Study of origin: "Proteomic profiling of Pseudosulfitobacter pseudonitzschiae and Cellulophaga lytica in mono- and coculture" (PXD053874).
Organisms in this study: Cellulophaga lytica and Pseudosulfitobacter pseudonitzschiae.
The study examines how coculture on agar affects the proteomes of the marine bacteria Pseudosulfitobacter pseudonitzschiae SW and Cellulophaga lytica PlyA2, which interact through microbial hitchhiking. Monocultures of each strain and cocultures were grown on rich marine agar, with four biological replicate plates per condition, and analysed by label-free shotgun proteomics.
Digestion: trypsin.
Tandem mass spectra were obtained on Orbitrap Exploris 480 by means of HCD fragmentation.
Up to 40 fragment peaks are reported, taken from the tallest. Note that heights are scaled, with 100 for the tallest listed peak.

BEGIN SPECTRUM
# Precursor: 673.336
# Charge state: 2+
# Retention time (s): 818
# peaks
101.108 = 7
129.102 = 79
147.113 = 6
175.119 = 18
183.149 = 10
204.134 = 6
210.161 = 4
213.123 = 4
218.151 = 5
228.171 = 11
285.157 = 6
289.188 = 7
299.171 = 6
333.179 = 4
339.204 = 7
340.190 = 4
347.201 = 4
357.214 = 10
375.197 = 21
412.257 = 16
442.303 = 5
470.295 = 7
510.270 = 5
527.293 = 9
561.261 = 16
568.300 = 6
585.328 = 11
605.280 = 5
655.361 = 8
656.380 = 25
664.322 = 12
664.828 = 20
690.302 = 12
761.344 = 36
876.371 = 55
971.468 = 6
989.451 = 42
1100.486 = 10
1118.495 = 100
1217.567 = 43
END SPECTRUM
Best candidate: KVEIDAEADAER (99%)
Molecular formula: C55H92N16O23; Intensity explained: 69%; Bonds covered: 9 of 11; Source protein: Band 7 protein (Celly_1033, F0REQ7); Location: 320-331; Species: Cellulophaga lytica; Precursor neutral mass: 1344.657 Da; Order not shown by the fragments: A8-D9, A10-E11
Assignments:
101.108  a1
175.119  y1
210.161  b2-H2O
228.171  b2
339.204  b3-H2O
340.190  b3-NH3
357.214  b3
375.197  y3
442.303  a4
470.295  b4
561.261  y5
568.300  b5-NH3
585.328  b5
664.322  parent-H2O^2
664.828  parent-NH3^2
690.302  y6
761.344  y7
876.371  y8
971.468  b9
989.451  y9
1100.486  y10-H2O
1118.495  y10
1217.567  y11